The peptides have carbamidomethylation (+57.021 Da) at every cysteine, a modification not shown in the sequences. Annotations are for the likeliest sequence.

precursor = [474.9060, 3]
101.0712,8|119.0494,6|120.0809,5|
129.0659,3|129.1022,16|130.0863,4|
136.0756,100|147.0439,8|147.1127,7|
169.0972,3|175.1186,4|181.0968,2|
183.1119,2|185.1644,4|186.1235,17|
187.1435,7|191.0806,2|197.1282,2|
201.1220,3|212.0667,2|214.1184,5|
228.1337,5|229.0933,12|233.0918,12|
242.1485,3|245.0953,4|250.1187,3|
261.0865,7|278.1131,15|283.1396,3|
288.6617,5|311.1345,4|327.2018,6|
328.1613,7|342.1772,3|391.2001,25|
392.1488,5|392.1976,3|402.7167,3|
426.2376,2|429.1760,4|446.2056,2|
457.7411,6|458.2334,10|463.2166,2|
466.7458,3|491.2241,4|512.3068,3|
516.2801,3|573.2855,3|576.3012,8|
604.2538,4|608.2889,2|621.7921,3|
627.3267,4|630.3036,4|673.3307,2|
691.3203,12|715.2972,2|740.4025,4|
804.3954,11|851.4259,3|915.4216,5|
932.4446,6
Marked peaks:
ion	m/z
y1	147.1127
y3	391.2001
y5^2+	288.6617
y7^2+	402.7167
y8^2+	466.7458
y9^2+	516.2801
b2	278.1131
b4	491.2241
y1-H2O	129.1022
y1-NH3	130.0863
y3-CH4SO	327.2018
y6-H2O	673.3307
y8-H2O^2+	457.7411
y8-NH3^2+	458.2334
b2-NH3	261.0865
a2	250.1187
int. GK	186.1235
int. NV	214.1184
int. VQ	228.1337
int. NN	229.0933
int. QL	242.1485
int. PM(ox)	245.0953
int. NNV	328.1613
int. NVQ	342.1772
Q immonium	101.0712
Y immonium	136.0756
Matches: {"YNNVQLDGKPM(ox)K": "99%"}
Modifications: oxidation on M11; Elemental formula: C61H99N17O20S; Mass error: -0.8 ppm; Explained intensity: 63%; Bonds covered: 7 of 11; Precursor neutral mass: 1421.696 Da; Order not shown by the fragments: Y1-N2, L6-D7, G8-K9, P10-M11

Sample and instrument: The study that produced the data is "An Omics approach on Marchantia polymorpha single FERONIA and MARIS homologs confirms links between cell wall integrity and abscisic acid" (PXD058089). The sample was obtained from Marchantia polymorpha. Experimental condition: run type: fraction series; material: thallus with rhizoids; pooled conditions: Tak-1, Tak-2, Mpfer-1, Mpmri-1; extract: strong cation exchange fractionation; fraction: SCX fraction 7. Proteins were digested with trypsin. These are HCD spectra acquired on Q Exactive Plus.